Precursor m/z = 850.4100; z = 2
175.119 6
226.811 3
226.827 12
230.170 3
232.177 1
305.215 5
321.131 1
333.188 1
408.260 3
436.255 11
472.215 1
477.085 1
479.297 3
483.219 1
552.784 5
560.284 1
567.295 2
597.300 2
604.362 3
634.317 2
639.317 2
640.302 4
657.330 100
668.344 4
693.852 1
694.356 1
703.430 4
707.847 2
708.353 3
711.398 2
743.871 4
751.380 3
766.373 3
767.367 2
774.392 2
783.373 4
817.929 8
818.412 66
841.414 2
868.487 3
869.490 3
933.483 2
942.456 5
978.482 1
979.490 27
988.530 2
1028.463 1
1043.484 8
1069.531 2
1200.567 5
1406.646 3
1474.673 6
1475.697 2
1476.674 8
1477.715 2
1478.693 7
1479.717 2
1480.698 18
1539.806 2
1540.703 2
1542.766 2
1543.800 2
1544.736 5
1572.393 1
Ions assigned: {"657.330": "y6+", "818.412": "precursor-CH4SO++", "979.490": "b6-CH4SO+", "436.255": "b1+", "1043.484": "b6+", "175.119": "y1+", "1200.567": "y11-CH4SO+", "305.215": "intact tag", "640.302": "y6-NH3+", "668.344": "b3+", "408.260": "a1+", "751.380": "b4-CH4SO+", "567.295": "b2+", "1069.531": "y10-CH4SO+", "841.414": "precursor-H2O++", "639.317": "y6-H2O+", "483.219": "internal PANAE", "472.215": "y4-NH3+", "560.284": "y5+"}
Candidate sequences:
1) [TMTpro]-MMTM[Oxidation]LDPANAER: 0.99
Molecular formula: C63[13C]7H119N17[15N]2O23S3
Monoisotopic mass: 1698.8064 Da
Matched intensity: 62%
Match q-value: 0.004
Precursor neutral mass: 1698.805 Da
Order not shown by the fragments: M4-D6, A8-E11

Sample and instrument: Protein cleavage by trypsin. Acquired on Orbitrap Fusion Lumos.